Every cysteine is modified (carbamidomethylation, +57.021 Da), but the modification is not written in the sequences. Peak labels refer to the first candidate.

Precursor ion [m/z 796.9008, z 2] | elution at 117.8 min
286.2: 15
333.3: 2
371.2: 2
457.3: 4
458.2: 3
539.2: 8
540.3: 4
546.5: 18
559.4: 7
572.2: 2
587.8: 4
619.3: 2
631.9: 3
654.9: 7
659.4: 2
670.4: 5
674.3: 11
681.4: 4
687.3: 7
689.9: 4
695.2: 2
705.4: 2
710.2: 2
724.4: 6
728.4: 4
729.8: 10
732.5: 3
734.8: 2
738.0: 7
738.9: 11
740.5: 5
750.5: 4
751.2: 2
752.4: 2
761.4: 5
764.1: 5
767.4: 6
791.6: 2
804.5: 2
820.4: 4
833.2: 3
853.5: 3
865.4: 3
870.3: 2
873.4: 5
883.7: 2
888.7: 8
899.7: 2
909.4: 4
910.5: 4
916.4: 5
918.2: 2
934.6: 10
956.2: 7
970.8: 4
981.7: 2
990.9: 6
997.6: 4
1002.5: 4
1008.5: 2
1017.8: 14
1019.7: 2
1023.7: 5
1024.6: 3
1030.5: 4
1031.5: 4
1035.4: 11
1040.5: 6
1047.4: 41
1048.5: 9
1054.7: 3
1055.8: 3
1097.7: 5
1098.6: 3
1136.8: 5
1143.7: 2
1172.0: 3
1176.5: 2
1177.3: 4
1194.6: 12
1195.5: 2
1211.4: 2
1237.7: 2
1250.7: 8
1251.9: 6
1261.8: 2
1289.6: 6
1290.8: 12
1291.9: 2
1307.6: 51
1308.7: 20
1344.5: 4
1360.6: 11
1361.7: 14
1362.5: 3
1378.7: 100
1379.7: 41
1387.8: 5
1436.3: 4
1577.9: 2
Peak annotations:
y3+ +APV 286.2
y5+ +FI 546.5
y6+ +I 659.4
y8+ +DN 888.7
y9+ +F 1035.4
y11+ +NT 1250.7
b4+ 457.3
b6+ +TF 705.4
b7+ +D 820.4
b8+ +N 934.6
b9+ +I 1047.4
b10+ +F 1194.6
b11+ +I 1307.6
b12+ +A 1378.7
b6-H2O+ 687.3
b8-H2O+ 916.4
b9-NH3+ 1030.5
b10-H2O+ 1176.5
b11-H2O+ 1289.6
b11-NH3+ 1290.8
b12-H2O+ 1360.6
b12-NH3+ 1361.7
b9+ isotope 1048.5
b10+ isotope 1195.5
y11+ isotope 1251.9
b11-NH3+ isotope 1291.9
b11+ isotope 1308.7
b12-NH3+ isotope 1362.5
b12+ isotope 1379.7
Best match: DQVNTFDNIFIAPV (confidence 0.99)
PTMs: none | Formula: C73H109N17O23 | Monoisotopic mass: 1591.7882 Da | Matched intensity: 60% | Bond coverage: 10 of 13 | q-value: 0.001 | Protein's organism: Homo sapiens | Neutral mass: 1591.787 Da | Specificity: one end was not made by the enzyme | Stretches of unproven order: D1-V3, P13-V14

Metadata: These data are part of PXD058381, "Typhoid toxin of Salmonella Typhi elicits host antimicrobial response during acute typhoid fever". Material from Homo sapiens was analysed. Conditions of this sample: material: blood plasma, immunodepleted of 14 abundant proteins. Peptides were generated by digestion with trypsin. MS2 spectra: CID, acquired on LTQ Orbitrap Elite. Expect fragment mass errors of up to 0.5 m/z.